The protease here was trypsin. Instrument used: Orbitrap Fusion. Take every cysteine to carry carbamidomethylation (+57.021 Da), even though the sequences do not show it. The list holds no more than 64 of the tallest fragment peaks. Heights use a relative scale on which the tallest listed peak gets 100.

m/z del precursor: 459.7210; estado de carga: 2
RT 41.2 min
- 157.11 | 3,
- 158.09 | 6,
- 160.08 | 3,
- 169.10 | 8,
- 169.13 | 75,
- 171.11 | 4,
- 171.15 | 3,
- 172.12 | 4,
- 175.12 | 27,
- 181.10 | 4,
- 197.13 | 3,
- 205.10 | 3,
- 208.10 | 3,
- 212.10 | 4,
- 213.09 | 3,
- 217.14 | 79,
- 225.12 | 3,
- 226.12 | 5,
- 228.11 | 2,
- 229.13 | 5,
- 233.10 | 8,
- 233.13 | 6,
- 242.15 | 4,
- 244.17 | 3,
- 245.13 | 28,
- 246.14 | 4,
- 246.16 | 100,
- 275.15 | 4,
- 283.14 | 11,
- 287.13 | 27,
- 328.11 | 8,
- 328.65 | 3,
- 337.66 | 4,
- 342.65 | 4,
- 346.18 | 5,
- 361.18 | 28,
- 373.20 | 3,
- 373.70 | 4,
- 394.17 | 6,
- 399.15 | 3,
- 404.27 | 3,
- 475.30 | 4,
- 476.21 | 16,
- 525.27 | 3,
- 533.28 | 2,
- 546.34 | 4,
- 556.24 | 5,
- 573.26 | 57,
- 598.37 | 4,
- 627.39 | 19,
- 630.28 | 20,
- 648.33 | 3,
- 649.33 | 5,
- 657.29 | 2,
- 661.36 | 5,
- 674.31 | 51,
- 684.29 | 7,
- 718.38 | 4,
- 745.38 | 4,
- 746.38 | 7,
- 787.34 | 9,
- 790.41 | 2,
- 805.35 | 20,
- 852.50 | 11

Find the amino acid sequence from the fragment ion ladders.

Since the precursor at m/z 459.7210 has charge 2+, its neutral mass is 917.427 Da.

y ladder (C-terminus first), start = water + proton (19.018):
y1 175.12: +156.10 = R
y2 246.16: +71.04 = A
y3 361.18: +115.02 = D
y4 476.21: +115.03 = D
y5 573.26: +97.05 = P
y6 674.31: +101.05 = T
y7 805.35: +131.04 = M
Subtract the last y ion from the whole peptide (MH+): 113.08 = L/I

b-ion series, N-terminus onward, starting at 1.007 (a proton):
b2 245.13: +244.12 = a gap that could be F + P, or L/I + M
b3 346.18: +101.05 = T

The peptide in the match is IMTPDDAR, at 917.428 Da by calculation. Telling L from I takes more than these masses.

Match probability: 99%
Peak assignments:
246.16: y2+
217.14: a2+
573.26: y5+
674.31: y6+
361.18: y3+
245.13: b2+
175.12: y1+
287.13: y5++
805.35: y7+
476.21: y4+
787.34: y7-H2O+
328.11: internal PDD
233.10: internal MT
158.09: y1-NH3+
394.17: y7-H2O++
229.13: y2-NH3+
556.24: y5-NH3+
346.18: b3+
337.66: y6++
328.65: y6-H2O++
213.09: internal PD
157.11: y1-H2O+
399.15: internal PDDA
205.10: internal MT-CO
657.29: y6-NH3+